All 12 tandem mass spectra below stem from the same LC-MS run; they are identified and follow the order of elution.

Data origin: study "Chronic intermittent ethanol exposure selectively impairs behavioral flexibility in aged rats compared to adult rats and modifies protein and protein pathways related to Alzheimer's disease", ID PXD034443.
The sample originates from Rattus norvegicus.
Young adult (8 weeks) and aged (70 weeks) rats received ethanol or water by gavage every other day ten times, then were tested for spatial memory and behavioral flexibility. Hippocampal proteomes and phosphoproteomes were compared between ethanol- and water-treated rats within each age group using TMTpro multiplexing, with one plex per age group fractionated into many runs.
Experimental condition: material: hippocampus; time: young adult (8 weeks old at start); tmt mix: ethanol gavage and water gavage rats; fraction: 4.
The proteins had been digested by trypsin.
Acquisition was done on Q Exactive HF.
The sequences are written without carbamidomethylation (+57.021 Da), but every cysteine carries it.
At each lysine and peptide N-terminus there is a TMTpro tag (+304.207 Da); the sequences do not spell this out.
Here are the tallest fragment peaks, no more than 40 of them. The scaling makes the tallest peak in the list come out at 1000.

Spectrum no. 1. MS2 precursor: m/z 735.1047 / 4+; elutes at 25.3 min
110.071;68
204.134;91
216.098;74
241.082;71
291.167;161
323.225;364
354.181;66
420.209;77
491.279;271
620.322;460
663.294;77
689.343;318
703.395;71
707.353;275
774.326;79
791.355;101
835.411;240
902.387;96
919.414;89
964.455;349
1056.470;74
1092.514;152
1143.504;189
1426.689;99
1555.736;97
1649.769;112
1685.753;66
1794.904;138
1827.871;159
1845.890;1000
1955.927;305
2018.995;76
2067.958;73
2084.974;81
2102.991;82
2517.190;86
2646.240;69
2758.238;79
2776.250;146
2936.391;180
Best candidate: GEESQEQPVSDSHQQQDESGK
Match confidence: 0.90
Other candidates: none close
Bonds covered: 7 of 20
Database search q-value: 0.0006
Neutral mass: 2936.390 Da
Residues the ladder does not order: G1-E2, P8-V9, S10-K21
Fragment annotation:
1845.890 y14
620.322 b3
964.455 b6
689.343 b4-H2O
1955.927 y15-H2O
707.353 b4
491.279 b2
835.411 b5
1827.871 y14-H2O
1092.514 b7
1649.769 y12
2102.991 y16
2084.974 y16-H2O
216.098 internal SQ
110.071 imm(H)

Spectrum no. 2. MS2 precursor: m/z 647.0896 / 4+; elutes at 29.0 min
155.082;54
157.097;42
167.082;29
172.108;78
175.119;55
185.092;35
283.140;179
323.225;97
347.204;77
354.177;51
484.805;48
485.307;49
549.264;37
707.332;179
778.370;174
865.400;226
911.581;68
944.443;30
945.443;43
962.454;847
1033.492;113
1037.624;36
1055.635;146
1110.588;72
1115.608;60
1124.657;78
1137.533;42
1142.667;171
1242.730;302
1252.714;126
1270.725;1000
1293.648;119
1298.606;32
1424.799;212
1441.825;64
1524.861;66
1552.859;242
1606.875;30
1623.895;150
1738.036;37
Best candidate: SSKGSSQPGQAPSAGTSDTAR
Match confidence: 0.99
Other candidates: none close
Bonds covered: 14 of 20
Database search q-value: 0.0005
Neutral mass: 2584.329 Da
Residues the ladder does not order: S1-K3, P8-G9, G15-T16, S17-D18, T19-A20
Fragment annotation:
1270.725 b7
962.454 y10
1242.730 a7
1552.859 b10
865.400 y9
1424.799 b9
283.140 internal QPG
707.332 y7
778.370 y8
1142.667 b6
1623.895 b11
1055.635 b5
1252.714 b7-H2O
1033.492 y11
1124.657 b6-H2O
347.204 y3
911.581 b3
1524.861 a10
175.119 y1
155.082 internal PG
354.177 internal PGQA
485.307 b4 2+ iso1
484.805 b4 2+
157.097 internal PS-CO
549.264 y5
1037.624 b5-H2O
185.092 internal PS
1298.606 y14-NH3
944.443 y10-H2O
1606.875 b11-NH3
167.082 internal PS-H2O

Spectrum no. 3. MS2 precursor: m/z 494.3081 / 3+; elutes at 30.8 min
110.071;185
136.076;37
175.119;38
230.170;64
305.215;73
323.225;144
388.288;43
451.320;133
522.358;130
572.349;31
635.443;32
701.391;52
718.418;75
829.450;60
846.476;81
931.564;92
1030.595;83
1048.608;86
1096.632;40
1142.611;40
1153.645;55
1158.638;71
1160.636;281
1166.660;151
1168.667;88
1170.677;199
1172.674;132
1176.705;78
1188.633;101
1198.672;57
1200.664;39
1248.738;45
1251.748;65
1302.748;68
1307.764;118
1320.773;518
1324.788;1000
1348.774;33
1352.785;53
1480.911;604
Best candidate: RQEQIAK
Match confidence: 0.90
Other candidates: none close
Bonds covered: 4 of 6
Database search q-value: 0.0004
Neutral mass: 1479.902 Da
Residues the ladder does not order: R1-E3
Fragment annotation:
1480.911 precursor
451.320 y1
522.358 y2
1030.595 b6
846.476 b4
718.418 b3
305.215 whole tag
829.450 b4-NH3
701.391 b3-NH3
635.443 y3
572.349 b2-NH3

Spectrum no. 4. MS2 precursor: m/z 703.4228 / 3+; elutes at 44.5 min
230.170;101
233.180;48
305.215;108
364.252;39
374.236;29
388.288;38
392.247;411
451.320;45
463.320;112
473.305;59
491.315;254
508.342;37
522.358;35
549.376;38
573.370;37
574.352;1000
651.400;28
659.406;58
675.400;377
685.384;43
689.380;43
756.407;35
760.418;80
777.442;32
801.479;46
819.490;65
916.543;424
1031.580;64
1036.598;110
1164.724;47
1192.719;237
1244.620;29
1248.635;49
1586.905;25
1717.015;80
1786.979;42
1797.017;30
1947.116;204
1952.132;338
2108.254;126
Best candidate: SPAEAKPPAEAK
Match confidence: 0.99
Other candidates: none close
Bonds covered: 8 of 11
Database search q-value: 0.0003
Neutral mass: 2107.247 Da
Residues the ladder does not order: P2-E4, P8-A9
Fragment annotation:
916.543 y6
392.247 b1
1192.719 b6
2108.254 precursor
305.215 whole tag
1717.015 y11
760.418 b5
819.490 y5
1164.724 a6
801.479 y5-H2O
451.320 y1
689.380 b4
364.252 a1
522.358 y2
651.400 y3
1586.905 b10

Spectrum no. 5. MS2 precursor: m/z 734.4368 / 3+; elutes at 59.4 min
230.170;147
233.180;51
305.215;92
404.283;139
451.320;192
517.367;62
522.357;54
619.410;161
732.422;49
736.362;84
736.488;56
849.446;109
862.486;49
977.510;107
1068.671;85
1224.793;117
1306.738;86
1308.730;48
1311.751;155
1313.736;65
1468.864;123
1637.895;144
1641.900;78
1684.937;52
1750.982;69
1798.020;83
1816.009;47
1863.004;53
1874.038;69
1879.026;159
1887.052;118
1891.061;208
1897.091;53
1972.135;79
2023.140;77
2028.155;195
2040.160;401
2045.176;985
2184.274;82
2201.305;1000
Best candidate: VLSEEDKNNIK
Match confidence: 0.99
Other candidates: none close
Bonds covered: 7 of 10
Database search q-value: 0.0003
Neutral mass: 2200.289 Da
Residues the ladder does not order: S3-E4, K7-N9
Fragment annotation:
2201.305 precursor
451.320 y1
1637.895 b9
404.283 b1
1468.864 y7
1224.793 y5
977.510 b6
305.215 whole tag
1798.020 y10
1750.982 b10
517.367 b2
1684.937 y9
862.486 b5

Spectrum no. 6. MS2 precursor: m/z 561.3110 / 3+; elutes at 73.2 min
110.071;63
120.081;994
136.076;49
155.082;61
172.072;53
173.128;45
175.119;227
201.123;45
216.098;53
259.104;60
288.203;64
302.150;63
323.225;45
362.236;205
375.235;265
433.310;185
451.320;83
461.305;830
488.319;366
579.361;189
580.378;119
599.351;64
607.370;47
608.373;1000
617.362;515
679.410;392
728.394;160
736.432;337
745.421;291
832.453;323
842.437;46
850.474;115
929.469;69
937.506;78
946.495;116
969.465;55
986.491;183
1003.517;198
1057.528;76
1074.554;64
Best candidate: GVFAGNSQELSIR
Match confidence: 0.99
Other candidates: none close
Bonds covered: 12 of 12
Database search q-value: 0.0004
Neutral mass: 1680.911 Da
Residues the ladder does not order: none
Fragment annotation:
608.373 b3
120.081 imm(F)
461.305 b2
617.362 y5
679.410 b4
488.319 y4
736.432 b5
832.453 y7
745.421 y6
375.235 y3
175.119 y1
362.236 b1
1003.517 y9
433.310 a2
986.491 y9-NH3
728.394 y6-NH3
580.378 a3
946.495 y8
850.474 b6
937.506 b7
1057.528 y10-NH3
929.469 y8-NH3
599.351 y5-H2O
288.203 y2
1074.554 y10
259.104 internal GNS
216.098 internal SQ
172.072 internal GN
173.128 internal LS-CO
201.123 internal LS

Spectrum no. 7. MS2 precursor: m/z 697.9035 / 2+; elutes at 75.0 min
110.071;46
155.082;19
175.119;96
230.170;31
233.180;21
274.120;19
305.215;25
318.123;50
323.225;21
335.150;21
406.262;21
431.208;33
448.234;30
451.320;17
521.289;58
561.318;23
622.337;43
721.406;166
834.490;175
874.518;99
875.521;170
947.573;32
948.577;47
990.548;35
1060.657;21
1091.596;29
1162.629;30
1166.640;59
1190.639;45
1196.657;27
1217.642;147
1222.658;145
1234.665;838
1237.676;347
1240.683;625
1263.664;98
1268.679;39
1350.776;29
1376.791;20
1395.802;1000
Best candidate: TDTVIILCR
Match confidence: 0.99
Other candidates: none close
Bonds covered: 8 of 8
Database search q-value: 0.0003
Neutral mass: 1393.792 Da
Residues the ladder does not order: none
Fragment annotation:
834.490 b5
721.406 b4
874.518 y7
175.119 y1
521.289 b2
318.123 y2-NH3
622.337 b3
431.208 y3-NH3
947.573 b6
448.234 y3
305.215 whole tag
561.318 y4
335.150 y2
1060.657 b7
406.262 b1

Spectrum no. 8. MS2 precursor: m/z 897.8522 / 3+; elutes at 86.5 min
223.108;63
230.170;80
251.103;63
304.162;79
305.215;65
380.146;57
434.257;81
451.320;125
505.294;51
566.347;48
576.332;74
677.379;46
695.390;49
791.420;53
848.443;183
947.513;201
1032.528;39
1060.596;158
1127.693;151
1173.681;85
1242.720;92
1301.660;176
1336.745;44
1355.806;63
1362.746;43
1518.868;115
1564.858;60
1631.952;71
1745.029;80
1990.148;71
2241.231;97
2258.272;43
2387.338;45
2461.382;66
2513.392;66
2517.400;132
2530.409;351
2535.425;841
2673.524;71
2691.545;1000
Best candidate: EAATNGVLLYLDKEDK
Match confidence: 0.99
Other candidates: none close
Bonds covered: 15 of 15
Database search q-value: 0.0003
Neutral mass: 2690.535 Da
Residues the ladder does not order: none
Fragment annotation:
2691.545 precursor
947.513 b7
848.443 b6
1060.596 b8
1127.693 y4
451.320 y1
1518.868 y7
2241.231 b15
1242.720 y5
1173.681 b9
434.257 b1
1745.029 y9
576.332 b3
1631.952 y8
305.215 whole tag
1355.806 y6
1564.858 b12
791.420 b5
505.294 b2
695.390 y3
566.347 y2
677.379 b4
1336.745 b10
2258.272 y15

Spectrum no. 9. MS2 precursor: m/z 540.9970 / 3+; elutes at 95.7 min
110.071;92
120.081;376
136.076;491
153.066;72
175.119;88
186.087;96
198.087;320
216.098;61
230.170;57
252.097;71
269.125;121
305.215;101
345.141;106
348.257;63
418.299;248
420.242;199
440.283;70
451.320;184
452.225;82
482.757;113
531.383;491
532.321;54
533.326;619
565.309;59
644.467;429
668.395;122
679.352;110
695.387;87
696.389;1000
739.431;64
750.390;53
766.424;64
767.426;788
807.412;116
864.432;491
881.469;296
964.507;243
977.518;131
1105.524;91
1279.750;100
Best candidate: LLILGGANINYR
Match confidence: 0.99
Other candidates: none close
Bonds covered: 10 of 11
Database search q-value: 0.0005
Neutral mass: 1619.969 Da
Residues the ladder does not order: N10-Y11
Fragment annotation:
531.383 b2
136.076 imm(Y)
864.432 y8
644.467 b3
418.299 b1
977.518 y9
807.412 y7
679.352 y5
305.215 whole tag
186.087 internal GGA
175.119 y1
452.225 y3
565.309 y4
750.390 y6

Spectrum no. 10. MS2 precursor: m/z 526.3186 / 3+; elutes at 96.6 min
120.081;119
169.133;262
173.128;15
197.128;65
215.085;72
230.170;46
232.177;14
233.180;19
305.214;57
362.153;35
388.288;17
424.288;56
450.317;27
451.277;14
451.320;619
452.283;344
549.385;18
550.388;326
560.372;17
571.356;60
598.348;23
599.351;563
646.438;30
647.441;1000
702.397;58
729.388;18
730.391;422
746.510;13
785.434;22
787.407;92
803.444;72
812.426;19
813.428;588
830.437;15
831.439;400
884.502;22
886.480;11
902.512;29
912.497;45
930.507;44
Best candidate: FFMTVPVK
Match confidence: 0.99
Other candidates: none close
Bonds covered: 7 of 7
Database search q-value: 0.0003
Neutral mass: 1575.934 Da
Residues the ladder does not order: none
Fragment annotation:
647.441 y3
451.320 y1
813.428 b4-H2O
599.351 b2
730.391 b3
831.439 b4
452.283 b1
550.388 y2
169.133 internal VP-CO
120.081 imm(F)
803.444 a4
197.128 internal VP
571.356 a2
702.397 a3
305.214 whole tag
912.497 b5-H2O
930.507 b5
902.512 a5
746.510 y4

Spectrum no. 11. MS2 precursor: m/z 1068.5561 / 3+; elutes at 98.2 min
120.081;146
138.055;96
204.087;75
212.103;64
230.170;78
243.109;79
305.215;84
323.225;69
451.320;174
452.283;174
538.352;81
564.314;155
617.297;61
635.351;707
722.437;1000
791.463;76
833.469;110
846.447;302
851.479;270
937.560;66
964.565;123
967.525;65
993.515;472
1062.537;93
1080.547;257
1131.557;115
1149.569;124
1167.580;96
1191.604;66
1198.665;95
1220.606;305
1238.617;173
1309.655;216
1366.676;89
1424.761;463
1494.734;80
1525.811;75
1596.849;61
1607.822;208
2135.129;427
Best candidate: GAMAPNFSSAAGQLATPESFIEPSSK
Match confidence: 0.99
Other candidates: none close
Bonds covered: 19 of 25
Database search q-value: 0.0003
Neutral mass: 3202.646 Da
Residues the ladder does not order: G1-M3, P5-N6, P17-E18, S19-F20, P23-S24
Fragment annotation:
722.437 y4
635.351 b4
993.515 b7
1424.761 y10
1220.606 b10-H2O
846.447 b6
851.479 y5
1080.547 b8
1309.655 b11
1607.822 b14
451.320 y1
1238.617 b10
564.314 b3
120.081 imm(F)
1149.569 b9-H2O
964.565 y6
833.469 y5-H2O
1167.580 b9
1198.665 y8
1366.676 b12
305.215 whole tag
538.352 y2
1494.734 b13
1525.811 y11
212.103 internal PN
1596.849 y12

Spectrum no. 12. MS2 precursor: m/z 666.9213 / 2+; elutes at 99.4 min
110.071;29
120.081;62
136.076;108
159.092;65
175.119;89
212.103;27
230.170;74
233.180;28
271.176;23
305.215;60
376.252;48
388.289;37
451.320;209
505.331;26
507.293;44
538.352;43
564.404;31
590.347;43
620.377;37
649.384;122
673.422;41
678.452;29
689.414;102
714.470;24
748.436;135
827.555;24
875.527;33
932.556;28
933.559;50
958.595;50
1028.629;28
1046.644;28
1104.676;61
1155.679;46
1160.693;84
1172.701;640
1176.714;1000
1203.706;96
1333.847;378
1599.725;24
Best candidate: AMIAGLALLR
Match confidence: 0.90
Other candidates: none close
Bonds covered: 6 of 9
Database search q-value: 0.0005
Neutral mass: 1331.828 Da
Residues the ladder does not order: A4-G5, L6-A7
Fragment annotation:
748.436 b5
175.119 y1
305.215 whole tag
376.252 b1
507.293 b2
620.377 b3
932.556 b7
271.176 y2-NH3